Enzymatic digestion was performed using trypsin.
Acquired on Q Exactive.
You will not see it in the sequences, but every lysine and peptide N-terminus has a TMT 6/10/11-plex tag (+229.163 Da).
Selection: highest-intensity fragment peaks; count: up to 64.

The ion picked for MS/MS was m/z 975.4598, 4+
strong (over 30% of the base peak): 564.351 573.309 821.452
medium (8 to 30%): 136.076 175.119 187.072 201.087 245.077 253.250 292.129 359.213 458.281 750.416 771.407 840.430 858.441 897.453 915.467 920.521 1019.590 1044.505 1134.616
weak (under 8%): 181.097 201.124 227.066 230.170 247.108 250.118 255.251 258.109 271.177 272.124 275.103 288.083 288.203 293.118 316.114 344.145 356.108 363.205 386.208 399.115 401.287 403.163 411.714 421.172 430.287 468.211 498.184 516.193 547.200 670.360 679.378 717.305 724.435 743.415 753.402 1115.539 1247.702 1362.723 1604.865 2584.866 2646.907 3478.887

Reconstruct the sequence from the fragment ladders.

At charge 4+, a precursor m/z of 975.4598 gives a neutral mass of 3897.810 Da.

Series: y; read from: C-terminus; start: water plus a proton (19.018):
y1 175.119: +156.101 = R
y2 288.203: +113.084 = L/I
y3 401.287: +113.084 = L/I
y4 564.351: +163.064 = Y
y5 679.378: +115.027 = D
y6 750.416: +71.038 = A
y7 821.452: +71.036 = A
y8 920.521: +99.069 = V
y9 1019.590: +99.069 = V
y10 1134.616: +115.026 = D
y11 1247.702: +113.086 = L/I
y12 1362.723: +115.021 = D
y14 1604.865: +242.142 = a gap that could be E + L/I
Mass difference, last y ion to MH+: 2293.95 = an open gap

b series, N-terminal residue first, counted from a proton (1.007):
b1 359.213: +358.206 = E with the terminal +229.16
b2 458.281: +99.068 = V
b3 573.309: +115.028 = D
b4 670.360: +97.051 = P
b5 771.407: +101.047 = T
b6 858.441: +87.034 = S
b7 915.467: +57.026 = G
b8 1044.505: +129.038 = E
b9 1115.539: +71.034 = A

The complement of y 1604.865 lies 1179.42 from b 1115.539: an open gap

These singly charged ions give only part of the sequence: EVDPTSGEA<gap 1179.42><gap 242.142>DLDVVAADYLLR. Any L could be I.

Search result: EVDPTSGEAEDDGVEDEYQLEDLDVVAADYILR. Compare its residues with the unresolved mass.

1179.42 Da is EDDGVEDEYQ, whose residues add up to 1179.420.
242.142 Da is LE, whose residues add up to 242.127.
Its calculated mass is 3897.801 Da, and the precursor gives 3897.810.

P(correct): 0.99
Peak assignments: 136.08: imm(Y); 175.12: y(1); 187.07: internal GE; 201.09: internal EA; 227.07: internal ED-H2O; 230.17: cleaved tag; 245.08: internal ED; 258.11: internal GEA; 271.18: y(2)-NH3; 272.12: internal DGV; 288.08: internal DDG; 288.20: y(2); 292.13: internal YQ; 316.11: internal AED; 344.15: internal VED; 359.21: b(1); 401.29: y(3); 403.16: internal EYQ-H2O; 421.17: internal EYQ; 430.29: a(2); 458.28: b(2); 564.35: y(4); 573.31: b(3); 670.36: b(4); 679.38: y(5); 743.42: a(5); 750.42: y(6); 753.40: b(5)-H2O; 771.41: b(5); 821.45: y(7); 840.43: b(6)-H2O; 858.44: b(6); 897.45: b(7)-H2O; 915.47: b(7); 920.52: y(8); 1019.59: y(9); 1044.51: b(8); 1115.54: b(9); 1134.62: y(10); 1247.70: y(11); 1362.72: y(12); 1604.87: y(14)